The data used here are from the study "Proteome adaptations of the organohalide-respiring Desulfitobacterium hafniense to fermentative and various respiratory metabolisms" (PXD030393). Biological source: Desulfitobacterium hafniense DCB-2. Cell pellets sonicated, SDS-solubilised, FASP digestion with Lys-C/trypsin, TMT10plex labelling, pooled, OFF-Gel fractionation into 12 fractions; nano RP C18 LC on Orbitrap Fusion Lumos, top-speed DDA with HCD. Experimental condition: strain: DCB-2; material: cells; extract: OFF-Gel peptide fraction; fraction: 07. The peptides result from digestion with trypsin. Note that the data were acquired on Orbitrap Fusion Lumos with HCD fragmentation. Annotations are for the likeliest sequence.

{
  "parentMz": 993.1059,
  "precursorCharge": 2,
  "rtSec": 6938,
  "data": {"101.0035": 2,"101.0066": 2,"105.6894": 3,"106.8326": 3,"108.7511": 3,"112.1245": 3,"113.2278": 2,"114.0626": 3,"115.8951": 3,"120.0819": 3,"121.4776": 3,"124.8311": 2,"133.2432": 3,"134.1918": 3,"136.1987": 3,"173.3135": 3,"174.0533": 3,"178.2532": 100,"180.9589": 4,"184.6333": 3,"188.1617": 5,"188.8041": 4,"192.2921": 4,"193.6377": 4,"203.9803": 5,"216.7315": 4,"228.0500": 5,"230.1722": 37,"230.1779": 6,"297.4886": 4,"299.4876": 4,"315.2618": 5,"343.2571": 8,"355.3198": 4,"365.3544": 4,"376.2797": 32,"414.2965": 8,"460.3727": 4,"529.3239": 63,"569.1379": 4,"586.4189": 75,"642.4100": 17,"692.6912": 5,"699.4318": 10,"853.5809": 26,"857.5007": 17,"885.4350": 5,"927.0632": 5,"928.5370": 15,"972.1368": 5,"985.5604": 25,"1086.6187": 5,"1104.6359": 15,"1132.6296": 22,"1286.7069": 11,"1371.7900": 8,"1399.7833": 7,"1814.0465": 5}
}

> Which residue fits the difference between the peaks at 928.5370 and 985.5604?
The spacing comes out at 57.0234. That corresponds to glycine (G), residue mass 57.0215.

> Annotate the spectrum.
376.2797 (y1 +K(tmt)), 586.4189 (y3 +PL), 853.5809 (y6 +PGI), 343.2571 (b1 +(tmt)-L), 414.2965 (b2 +A), 529.3239 (b3 +D), 642.4100 (b4 +I), 699.4318 (b5 +G), 857.5007 (b7 +TG), 928.5370 (b8 +A), 985.5604 (b9 +G), 1132.6296 (b10 +F), 1286.7069 (b12 +PG), 1399.7833 (b13 +I), 315.2618 (a1), 1104.6359 (a10), 1371.7900 (a13), 120.0819 (imm(F)), 230.1722 (tag ion)

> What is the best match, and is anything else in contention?
  (tmt)-LADIGTGAGFPGIPLK(tmt), probability 99%

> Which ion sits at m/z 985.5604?
The ion b9 gives the peak at m/z 985.5604; it corresponds to the first 9 residues (LADIGTGAG), charge 1+.